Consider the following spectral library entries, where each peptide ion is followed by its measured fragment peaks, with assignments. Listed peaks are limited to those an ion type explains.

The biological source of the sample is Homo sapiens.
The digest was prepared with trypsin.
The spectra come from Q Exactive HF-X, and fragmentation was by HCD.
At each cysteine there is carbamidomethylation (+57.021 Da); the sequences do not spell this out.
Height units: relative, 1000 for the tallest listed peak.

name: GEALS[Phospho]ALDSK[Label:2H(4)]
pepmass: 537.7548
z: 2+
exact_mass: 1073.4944
mass_to_charge: [220.159, 230.115, 238.170, 240.099, 258.109, 303.674, 335.185, 353.197, 360.216, 395.737, 409.205, 466.282, 511.250, 606.340, 624.341, 704.317, 719.424, 790.461, 888.439]
I: [111, 49, 761, 58, 608, 62, 57, 411, 110, 148, 83, 185, 100, 1000, 50, 277, 798, 880, 126]
label: ["y2-H2O", "a3", "y2", "b3-H2O", "b3", "y6-H3PO4^2+", "y3-H2O", "y3", "y7-H3PO4^2+", "y8-H3PO4^2+", "y7^2+", "y4", "b6-H3PO4", "y6-H3PO4", "b7-H3PO4", "y6", "y7-H3PO4", "y8-H3PO4", "y8"]
Match confidence: 99%

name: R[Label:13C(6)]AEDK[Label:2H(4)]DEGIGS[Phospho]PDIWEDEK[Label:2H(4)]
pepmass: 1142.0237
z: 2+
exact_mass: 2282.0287
mass_to_charge: [262.170, 280.181, 357.178, 395.208, 478.236, 524.251, 710.331, 725.382, 823.412, 854.421, 953.448, 1002.434, 1017.957, 1024.531, 1081.557, 1093.039, 1133.014, 1150.574, 1161.522, 1362.653, 1460.649, 1475.756, 1573.707, 1707.816]
I: [30, 42, 28, 36, 116, 45, 93, 79, 81, 37, 84, 51, 29, 68, 33, 1000, 56, 162, 31, 69, 44, 41, 27, 36]
label: ["y2-H2O", "y2", "int(EGIG)", "y3", "b4", "y4", "y5", "b6", "y6", "b7", "b17-H3PO4^2+", "b17^2+", "b18-H3PO4^2+", "b9", "b10", "prec-H3PO4^2+", "prec-H2O^2+", "b11-H3PO4", "y10-H3PO4", "b13-H3PO4", "b13", "b14-H3PO4", "b14", "y15-H3PO4"]
Match confidence: 99%